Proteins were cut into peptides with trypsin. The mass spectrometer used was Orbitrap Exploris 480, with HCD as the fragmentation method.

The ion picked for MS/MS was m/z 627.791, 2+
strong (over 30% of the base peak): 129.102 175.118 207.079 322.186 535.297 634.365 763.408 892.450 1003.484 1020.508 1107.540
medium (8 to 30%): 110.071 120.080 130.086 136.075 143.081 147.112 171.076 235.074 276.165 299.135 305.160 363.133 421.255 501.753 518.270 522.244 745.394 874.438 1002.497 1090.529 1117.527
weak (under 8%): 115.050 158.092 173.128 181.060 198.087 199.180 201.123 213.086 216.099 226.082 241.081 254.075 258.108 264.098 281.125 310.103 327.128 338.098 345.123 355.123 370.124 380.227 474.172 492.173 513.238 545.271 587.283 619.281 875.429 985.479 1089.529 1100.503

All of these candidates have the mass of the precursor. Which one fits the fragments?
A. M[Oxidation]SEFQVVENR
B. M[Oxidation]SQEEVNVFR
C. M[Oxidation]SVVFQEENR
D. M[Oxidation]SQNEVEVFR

The answer is B. Count of matched b and y ions: 4 for A, 12 for B, 4 for C and 8 for D.

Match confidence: high, 99%
Peak labels: 175.118 y1+ +R, 322.186 y2+ +F, 421.255 y3+ +V, 535.297 y4+ +N, 634.365 y5+ +V, 763.408 y6+ +E, 892.450 y7+ +E, 1020.508 y8+ +Q, 1107.540 y9+ +S, 235.074 b2+ +M[Oxidation]S, 363.133 b3+ +Q, 492.173 b4+ +E, 158.092 y1-NH3+, 305.160 y2-NH3+, 518.270 y4-NH3+, 745.394 y6-H2O+, 874.438 y7-H2O+, 875.429 y7-NH3+, 1002.497 y8-H2O+, 1003.484 y8-NH3+, 501.753 y8-H2O++, 1089.529 y9-H2O+, 545.271 y9-H2O++, 171.076 b2-CH4SO+, 299.135 b3-CH4SO+, 345.123 b3-H2O+, 207.079 a2+, 619.281 precursor-NH3++, 198.087 internal-SQ-H2O, 216.099 internal-SQ, 258.108 internal-QE, 120.080 imm. F, 1090.529 y9-H2O+ 13C